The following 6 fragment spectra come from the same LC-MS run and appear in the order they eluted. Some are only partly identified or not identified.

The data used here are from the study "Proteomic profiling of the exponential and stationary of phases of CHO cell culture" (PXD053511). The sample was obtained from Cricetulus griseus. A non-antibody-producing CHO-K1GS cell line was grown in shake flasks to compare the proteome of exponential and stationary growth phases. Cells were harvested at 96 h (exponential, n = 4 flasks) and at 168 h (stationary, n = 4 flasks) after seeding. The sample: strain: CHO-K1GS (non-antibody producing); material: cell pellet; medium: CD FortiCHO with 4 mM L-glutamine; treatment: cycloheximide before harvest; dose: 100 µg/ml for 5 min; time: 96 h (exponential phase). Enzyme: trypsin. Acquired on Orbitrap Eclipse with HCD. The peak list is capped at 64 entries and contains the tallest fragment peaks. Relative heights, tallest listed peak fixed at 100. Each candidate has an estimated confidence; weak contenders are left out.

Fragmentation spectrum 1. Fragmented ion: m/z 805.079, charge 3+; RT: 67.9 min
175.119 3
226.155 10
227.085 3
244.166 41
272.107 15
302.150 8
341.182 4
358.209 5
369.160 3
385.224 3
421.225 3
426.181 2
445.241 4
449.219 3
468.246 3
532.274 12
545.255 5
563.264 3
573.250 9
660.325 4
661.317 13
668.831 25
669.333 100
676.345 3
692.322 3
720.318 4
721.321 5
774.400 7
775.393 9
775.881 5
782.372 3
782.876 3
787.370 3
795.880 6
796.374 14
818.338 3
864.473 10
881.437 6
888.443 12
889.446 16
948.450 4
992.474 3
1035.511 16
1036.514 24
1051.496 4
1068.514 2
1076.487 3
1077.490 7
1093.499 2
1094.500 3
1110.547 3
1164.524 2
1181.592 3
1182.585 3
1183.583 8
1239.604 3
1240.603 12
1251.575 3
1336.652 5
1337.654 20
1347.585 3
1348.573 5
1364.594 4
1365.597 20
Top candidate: SIVIHWQPPSSATQN[Deamidated]GQITGYK
Certainty: tentative
Peak identities: y4 468.246, y8 881.437, y10 1110.547, y11 1181.592, b7 864.473, y9-NH3 992.474, y12-NH3 1251.575

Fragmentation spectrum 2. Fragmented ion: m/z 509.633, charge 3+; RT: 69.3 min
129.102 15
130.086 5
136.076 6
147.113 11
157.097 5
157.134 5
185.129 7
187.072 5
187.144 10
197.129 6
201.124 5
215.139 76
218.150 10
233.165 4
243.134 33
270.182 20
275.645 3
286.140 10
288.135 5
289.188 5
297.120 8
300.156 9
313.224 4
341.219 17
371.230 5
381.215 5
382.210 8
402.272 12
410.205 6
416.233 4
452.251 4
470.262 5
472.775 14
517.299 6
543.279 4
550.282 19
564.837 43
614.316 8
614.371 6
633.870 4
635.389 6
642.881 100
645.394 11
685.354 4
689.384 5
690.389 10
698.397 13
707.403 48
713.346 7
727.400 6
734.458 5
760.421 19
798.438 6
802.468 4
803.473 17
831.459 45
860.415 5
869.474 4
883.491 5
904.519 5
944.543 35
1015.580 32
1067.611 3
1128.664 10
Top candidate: LEGVLALADKDLAAK
Certainty: fair
Peak identities: y1 147.113, y2 218.150, y3 289.188, y4 402.272, y5 517.299, y6 645.394, y7 760.421, y8 831.459, y8^2 416.233, y9 944.543, y9^2 472.775, y10 1015.580, y11 1128.664, y11^2 564.837, y12^2 614.371, y13^2 642.881, y14^2 707.403, b2 243.134, b3 300.156, y1-H2O 129.102, y1-NH3 130.086, y2-NH3 201.124, y13-H2O^2 633.870, y14-H2O^2 698.397, b4-H2O 381.215, a2 215.139, int. GV 157.097, int. LA-CO 157.134, int. LA 185.129, int. EG 187.072, int. GVL 270.182, int. EGV 286.140, int. GVLA 341.219

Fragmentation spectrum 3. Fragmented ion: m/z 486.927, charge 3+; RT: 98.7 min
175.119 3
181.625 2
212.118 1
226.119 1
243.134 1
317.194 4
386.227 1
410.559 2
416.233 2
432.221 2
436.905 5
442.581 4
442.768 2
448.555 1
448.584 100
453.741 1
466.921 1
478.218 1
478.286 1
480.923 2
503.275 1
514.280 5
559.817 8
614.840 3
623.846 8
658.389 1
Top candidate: no reliable match

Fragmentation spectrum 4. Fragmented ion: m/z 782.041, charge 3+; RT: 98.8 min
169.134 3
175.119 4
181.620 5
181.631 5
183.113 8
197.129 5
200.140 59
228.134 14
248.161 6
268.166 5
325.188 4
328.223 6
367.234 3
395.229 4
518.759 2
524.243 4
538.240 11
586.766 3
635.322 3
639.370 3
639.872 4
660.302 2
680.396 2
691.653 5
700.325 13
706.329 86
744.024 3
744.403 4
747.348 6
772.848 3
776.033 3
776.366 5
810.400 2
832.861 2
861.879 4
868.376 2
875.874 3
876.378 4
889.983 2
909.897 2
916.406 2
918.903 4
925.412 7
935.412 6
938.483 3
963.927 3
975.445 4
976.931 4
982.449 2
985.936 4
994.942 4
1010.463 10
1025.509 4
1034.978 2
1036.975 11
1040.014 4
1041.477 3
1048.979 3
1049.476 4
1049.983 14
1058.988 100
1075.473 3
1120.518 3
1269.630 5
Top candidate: NLPGLVQEGEPFSEEATLFTK plus a calcium ion in place of two protons (+37.947 Da), site not determined
Certainty: good
Peak identities: y2 248.161, y3 395.229, y6 680.396, y8 938.483, y9 1025.509, y11 1269.630, y11^2 635.322, y15^2 875.874, y16^2 925.412, y18^2 1010.463, y19^2 1058.988, y19^3 706.329, y20^3 744.024, b2 228.134, b3 325.188, b10 1075.473, y16-H2O^2 916.406, y19-H2O^2 1049.983, a2 200.140, precursor-H2O^3 776.033, precursor-NH3^3 776.366, int. LPG 268.166, int. PGLV 367.234, y15^2+i 876.378

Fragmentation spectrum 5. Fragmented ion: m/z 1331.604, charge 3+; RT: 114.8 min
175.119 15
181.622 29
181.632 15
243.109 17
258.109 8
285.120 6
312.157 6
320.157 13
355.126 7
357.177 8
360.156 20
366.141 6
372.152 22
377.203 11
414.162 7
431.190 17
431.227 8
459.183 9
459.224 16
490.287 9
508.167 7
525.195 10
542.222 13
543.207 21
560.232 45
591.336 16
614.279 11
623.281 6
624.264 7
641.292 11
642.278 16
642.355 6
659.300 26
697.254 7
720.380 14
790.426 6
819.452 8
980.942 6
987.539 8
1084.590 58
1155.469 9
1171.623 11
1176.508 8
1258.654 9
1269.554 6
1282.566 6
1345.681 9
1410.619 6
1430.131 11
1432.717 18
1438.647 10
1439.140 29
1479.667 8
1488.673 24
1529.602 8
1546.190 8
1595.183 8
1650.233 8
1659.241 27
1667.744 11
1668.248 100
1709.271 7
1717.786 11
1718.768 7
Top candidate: TSNQEVPFDVPELWFEDDSSSLSSSSPPAVETITEK with a potassium ion in place of a proton (+37.956 Da) (unlocalised)
Certainty: tentative
Peak identities: y3 377.203, y4 490.287, y5 591.336, y6 720.380, y7 819.452, y9 987.539, y10 1084.590, y11 1171.623, y12 1258.654, y13 1345.681, y14 1432.717, y26^2 1438.647, y30^2 1667.744, b4 431.190, b5 560.232, b6 659.300, y26-NH3^2 1430.131, y27-NH3^2 1479.667, y30-NH3^2 1659.241, b3-H2O 285.120, b4-NH3 414.162, b5-H2O 542.222, b5-NH3 543.207, b6-H2O 641.292, b6-NH3 642.278, int. NQ 243.109, int. QE 258.109, int. DVP 312.157, int. QEV 357.177, int. PFD 360.156, int. NQE 372.152, int. SNQE 459.183, int. VPFD 459.224, y26^2+i 1439.140

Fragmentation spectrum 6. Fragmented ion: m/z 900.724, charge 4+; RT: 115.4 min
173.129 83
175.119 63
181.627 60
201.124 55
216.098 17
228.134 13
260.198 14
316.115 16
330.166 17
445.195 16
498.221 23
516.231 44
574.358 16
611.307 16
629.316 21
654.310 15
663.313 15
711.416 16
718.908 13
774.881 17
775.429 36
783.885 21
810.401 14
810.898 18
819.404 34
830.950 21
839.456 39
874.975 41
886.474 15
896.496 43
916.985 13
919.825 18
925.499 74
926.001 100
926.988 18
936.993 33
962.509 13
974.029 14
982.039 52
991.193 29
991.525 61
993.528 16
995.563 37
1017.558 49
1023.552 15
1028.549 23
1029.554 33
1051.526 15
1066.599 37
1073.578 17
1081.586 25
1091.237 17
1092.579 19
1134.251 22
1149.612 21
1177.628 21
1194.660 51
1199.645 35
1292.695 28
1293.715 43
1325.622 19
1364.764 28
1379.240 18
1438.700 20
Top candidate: no confident match